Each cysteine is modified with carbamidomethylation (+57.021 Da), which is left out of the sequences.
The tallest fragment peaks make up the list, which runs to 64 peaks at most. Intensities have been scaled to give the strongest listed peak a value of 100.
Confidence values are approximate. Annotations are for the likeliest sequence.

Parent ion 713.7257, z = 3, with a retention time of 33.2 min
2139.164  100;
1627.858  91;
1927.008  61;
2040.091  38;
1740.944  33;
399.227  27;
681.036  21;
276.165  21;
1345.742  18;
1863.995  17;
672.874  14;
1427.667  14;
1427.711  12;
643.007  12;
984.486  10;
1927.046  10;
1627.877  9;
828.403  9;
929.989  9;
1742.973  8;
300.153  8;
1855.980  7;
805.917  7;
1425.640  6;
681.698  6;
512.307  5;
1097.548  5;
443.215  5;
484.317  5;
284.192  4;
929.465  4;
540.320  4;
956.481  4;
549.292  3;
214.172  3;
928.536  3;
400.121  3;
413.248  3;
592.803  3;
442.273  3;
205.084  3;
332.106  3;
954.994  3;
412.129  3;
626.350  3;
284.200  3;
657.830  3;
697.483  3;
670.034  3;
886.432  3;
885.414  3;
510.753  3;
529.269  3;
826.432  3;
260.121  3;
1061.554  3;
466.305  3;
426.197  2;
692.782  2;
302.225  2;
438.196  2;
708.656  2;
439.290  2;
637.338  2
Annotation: 276.17 [y2 +TR] | 672.87 [y11++] | 1627.86 [y14 +PAD] | 1740.94 [y15 +I] | 1855.98 [y16 +D] | 1927.01 [y17 +A] | 643.01 [y17+++] | 2040.09 [y18 +L] | 284.20 [b3 +VLA] | 399.23 [b4 +D] | 512.31 [b5 +I] | 540.32 [b10++] | 1864.00 [b17] | 805.92 [y14-NH3++] | 954.99 [y17-H2O++] | 2139.16 [precursor] | 300.15 [int LAD]
Potential peptides:
1. VLADIPADKRPTIQVMDTR (prob. 0.90)
Monoisotopic mass: 2138.1518 Da; Precursor error: +1.6 ppm; Matched intensity: 65%; Backbone bonds with an ion: 8 of 18; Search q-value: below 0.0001; Protein: Peptidyl-prolyl cis-trans isomerase (CCNA_01653, A0A0H3C9Y1); Measured neutral mass: 2138.155 Da

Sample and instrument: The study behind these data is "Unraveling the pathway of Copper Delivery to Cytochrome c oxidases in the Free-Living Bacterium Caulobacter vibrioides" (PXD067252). The sample is from Caulobacter vibrioides NA1000. The sample: strain: NA1000; material: whole cells. Proteins were subjected to digestion with trypsin. Instrument for these spectra: timsTOF Pro.